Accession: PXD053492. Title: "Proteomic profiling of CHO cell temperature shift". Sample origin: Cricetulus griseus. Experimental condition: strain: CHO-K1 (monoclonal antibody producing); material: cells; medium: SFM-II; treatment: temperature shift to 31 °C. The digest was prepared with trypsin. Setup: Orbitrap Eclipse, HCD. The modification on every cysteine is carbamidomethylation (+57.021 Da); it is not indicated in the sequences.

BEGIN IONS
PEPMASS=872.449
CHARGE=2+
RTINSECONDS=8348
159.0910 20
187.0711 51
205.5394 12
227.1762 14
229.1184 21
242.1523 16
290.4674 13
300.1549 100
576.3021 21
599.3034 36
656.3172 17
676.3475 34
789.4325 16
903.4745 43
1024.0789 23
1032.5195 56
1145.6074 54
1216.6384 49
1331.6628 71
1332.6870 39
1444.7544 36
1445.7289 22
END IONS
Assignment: DAILDALENLTADELK
Assignment confidence: very high
Modified residues: none; Elemental formula: C75H126N18O29; Monoisotopic mass: 1742.8938 Da; Matched intensity: 76%; Bond coverage: 9 of 15; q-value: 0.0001; Residues whose order the peaks leave open: D1-A2, T11-K16
Peak labels:
y6	676.3475
y7	789.4325
y8	903.4745
y9	1032.5195
y10	1145.6074
y11	1216.6384
y12	1331.6628
y13	1444.7544
b2	187.0711
b3	300.1549
b6	599.3034
int(IL)	227.1762
int(LD)	229.1184